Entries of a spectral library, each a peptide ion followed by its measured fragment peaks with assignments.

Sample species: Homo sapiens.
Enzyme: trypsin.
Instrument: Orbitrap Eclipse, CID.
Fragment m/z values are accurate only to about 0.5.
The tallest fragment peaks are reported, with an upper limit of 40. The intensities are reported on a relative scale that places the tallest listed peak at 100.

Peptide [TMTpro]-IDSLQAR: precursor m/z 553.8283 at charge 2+
x:175.0 | h:9 | label:y1
x:357.4 | h:8
x:358.3 | h:9
x:418.3 | h:25 | label:b1
x:478.6 | h:9
x:479.4 | h:19
x:480.3 | h:11
x:504.9 | h:19
x:520.6 | h:8
x:521.5 | h:9
x:527.4 | h:8
x:532.5 | h:13
x:533.3 | h:90 | label:b2
x:534.3 | h:16 | label:b2 iso1
x:536.1 | h:10
x:541.6 | h:9
x:544.9 | h:49 | label:p-H2O++
x:547.4 | h:19
x:574.3 | h:100 | label:y5
x:575.3 | h:19 | label:y5 iso1
x:576.4 | h:11
x:620.4 | h:12 | label:b3
x:689.4 | h:38 | label:y6
x:701.4 | h:10
x:702.4 | h:8
x:733.4 | h:10 | label:b4
x:747.5 | h:9
x:861.5 | h:18 | label:b5
x:877.5 | h:18
x:932.6 | h:40 | label:b6
x:933.5 | h:13 | label:b6 iso1
x:945.5 | h:47
x:946.5 | h:64
x:947.5 | h:35
x:948.5 | h:33
x:949.5 | h:62
x:950.5 | h:69
x:951.5 | h:86
x:952.5 | h:85
x:953.5 | h:14
Certainty: 0.99